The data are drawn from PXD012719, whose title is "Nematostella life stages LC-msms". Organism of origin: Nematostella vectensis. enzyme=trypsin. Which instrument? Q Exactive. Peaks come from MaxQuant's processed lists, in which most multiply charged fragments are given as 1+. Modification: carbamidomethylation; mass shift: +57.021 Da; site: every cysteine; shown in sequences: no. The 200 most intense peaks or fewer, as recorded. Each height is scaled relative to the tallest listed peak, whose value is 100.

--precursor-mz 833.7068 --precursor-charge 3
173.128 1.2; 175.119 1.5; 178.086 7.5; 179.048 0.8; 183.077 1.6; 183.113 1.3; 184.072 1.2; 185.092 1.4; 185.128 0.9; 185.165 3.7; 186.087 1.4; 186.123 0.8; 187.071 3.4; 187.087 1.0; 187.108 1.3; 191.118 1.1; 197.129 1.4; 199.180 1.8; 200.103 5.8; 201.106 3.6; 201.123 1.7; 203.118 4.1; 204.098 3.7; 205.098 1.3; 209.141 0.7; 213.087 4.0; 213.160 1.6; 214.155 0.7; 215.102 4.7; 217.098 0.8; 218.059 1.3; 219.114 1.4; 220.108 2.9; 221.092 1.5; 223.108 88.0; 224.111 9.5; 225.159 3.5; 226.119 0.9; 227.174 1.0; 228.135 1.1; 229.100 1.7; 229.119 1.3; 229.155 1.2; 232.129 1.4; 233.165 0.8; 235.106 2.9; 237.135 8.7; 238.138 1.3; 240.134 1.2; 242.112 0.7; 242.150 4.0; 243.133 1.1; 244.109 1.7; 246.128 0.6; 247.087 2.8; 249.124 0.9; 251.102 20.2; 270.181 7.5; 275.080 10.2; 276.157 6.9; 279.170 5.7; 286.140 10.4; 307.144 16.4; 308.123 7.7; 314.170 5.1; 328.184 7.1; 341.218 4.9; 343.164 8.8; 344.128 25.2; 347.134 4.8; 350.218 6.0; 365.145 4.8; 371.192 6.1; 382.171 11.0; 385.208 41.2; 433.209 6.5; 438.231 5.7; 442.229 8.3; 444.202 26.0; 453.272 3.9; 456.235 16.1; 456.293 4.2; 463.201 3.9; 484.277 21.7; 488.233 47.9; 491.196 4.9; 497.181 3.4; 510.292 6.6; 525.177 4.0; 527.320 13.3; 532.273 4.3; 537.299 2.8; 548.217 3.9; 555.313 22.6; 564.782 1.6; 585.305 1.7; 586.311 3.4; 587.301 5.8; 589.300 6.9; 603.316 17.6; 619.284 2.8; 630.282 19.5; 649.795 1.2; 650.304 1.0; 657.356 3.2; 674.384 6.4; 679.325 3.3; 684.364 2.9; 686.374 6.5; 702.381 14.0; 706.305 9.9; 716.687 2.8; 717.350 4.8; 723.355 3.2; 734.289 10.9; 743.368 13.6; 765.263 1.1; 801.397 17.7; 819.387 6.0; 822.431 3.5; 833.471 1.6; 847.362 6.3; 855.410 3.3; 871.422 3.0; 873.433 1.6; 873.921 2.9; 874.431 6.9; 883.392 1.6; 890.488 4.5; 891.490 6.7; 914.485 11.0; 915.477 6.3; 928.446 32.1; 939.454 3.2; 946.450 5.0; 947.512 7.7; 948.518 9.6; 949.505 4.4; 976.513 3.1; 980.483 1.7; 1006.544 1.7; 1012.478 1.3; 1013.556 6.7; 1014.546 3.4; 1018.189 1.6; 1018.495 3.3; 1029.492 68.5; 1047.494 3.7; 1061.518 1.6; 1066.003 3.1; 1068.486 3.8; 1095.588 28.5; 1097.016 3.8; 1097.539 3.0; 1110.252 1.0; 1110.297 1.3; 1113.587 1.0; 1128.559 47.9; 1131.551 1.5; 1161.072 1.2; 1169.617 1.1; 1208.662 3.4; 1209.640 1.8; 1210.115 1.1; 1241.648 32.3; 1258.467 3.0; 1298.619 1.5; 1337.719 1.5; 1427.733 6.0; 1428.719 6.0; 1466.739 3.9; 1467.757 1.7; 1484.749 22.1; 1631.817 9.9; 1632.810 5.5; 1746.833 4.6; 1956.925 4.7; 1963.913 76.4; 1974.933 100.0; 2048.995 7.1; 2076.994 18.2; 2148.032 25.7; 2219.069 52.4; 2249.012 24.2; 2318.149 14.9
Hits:
  SYGGCPMDFGWLVTGQLWHCK | 0.99
Modified residues: only the fixed ones
Chemical formula: C113H159N29O30S3
Calculated monoisotopic mass: 2498.0970 Da
Share of listed intensity explained: 43%
Backbone bonds with an ion: 18 of 20
From protein: Uncharacterized protein (NEMVEDRAFT_v1g205949, A7S2W7)
Protein's organism: Nematostella vectensis
Precursor neutral mass: 2498.099 Da
Peak assignments: {"307.144": "y2", "444.202": "y3", "630.282": "y4", "743.368": "y5", "871.422": "y6", "928.446": "y7", "1029.492": "y8", "1128.559": "y9", "564.782": "y9²⁺", "1241.648": "y10", "1427.733": "y11", "1484.749": "y12", "1631.817": "y13", "1746.833": "y14", "873.921": "y14²⁺", "939.454": "y15²⁺", "1974.933": "y16", "2249.012": "y19", "251.102": "b2", "308.123": "b3", "365.145": "b4", "525.177": "b5", "1258.467": "b11", "1012.478": "y8-NH3", "1466.739": "y12-H2O", "1956.925": "y16-H2O", "347.134": "b4-H2O", "223.108": "a2", "497.181": "a5", "173.128": "int. VT-CO", "183.113": "int. VT-H2O", "185.165": "int. LV-CO", "186.087": "int. GQ", "201.106": "int. PM-CO", "201.123": "int. VT", "205.098": "int. FG", "213.160": "int. LV", "214.155": "int. QL-CO", "218.059": "int. GC", "221.092": "int. YG", "229.100": "int. PM", "242.150": "int. QL", "244.109": "int. GW", "275.080": "int. GGC", "344.128": "int. PMD", "491.196": "int. PMDF", "548.217": "int. PMDFG", "224.111": "a2 isotope", "1632.810": "y13 isotope"}